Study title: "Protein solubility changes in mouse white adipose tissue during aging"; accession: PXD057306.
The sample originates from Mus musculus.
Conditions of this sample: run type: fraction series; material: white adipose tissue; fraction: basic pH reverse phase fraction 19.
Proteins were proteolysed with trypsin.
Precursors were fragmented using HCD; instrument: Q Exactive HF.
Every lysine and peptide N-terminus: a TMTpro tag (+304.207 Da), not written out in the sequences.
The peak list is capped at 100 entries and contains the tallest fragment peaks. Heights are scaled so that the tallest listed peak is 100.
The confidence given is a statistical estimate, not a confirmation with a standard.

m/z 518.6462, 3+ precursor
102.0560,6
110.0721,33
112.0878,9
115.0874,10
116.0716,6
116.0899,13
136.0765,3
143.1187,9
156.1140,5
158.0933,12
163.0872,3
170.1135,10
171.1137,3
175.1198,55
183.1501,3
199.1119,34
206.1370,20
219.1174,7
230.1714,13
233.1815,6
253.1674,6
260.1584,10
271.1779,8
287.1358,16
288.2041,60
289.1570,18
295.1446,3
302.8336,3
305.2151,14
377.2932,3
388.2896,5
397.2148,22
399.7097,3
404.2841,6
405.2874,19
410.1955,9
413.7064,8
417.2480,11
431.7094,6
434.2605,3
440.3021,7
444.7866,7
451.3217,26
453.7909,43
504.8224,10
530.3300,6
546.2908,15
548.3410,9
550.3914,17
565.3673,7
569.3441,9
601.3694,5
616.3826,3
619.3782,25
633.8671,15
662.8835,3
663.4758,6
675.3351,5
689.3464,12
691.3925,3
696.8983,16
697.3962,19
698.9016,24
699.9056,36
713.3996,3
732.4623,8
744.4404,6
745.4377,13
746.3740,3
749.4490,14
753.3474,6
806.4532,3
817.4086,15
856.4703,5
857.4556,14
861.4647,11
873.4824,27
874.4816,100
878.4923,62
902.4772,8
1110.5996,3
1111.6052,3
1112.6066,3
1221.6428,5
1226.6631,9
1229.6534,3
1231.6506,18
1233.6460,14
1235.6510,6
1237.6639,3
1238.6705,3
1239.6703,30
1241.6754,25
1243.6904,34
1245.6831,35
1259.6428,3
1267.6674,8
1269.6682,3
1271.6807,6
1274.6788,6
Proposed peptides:
  KAAEEELR	99%
Chemical formula: C55[13C]14H118N14[15N]4O21 | Monoisotopic mass: 1552.9070 Da | Precursor error: +6.3 ppm | Protein match: Sterile alpha motif domain-containing protein 9-like (Samd9l, Q69Z37) | Protein's organism: Mus musculus
Marked peaks: 102.0560 (immonium E) | 112.0878 (immonium R-NH3) | 158.0933 (y1-NH3) | 175.1198 (y1) | 271.1779 (y2-NH3) | 288.2041 (y2) | 305.2151 (tag ion) | 417.2480 (y3) | 440.3021 (b3²⁺) | 504.8224 (b4²⁺) | 546.2908 (y4) | 569.3441 (b5²⁺) | 633.8671 (b6²⁺) | 675.3351 (y5) | 746.3740 (y6) | 817.4086 (y7)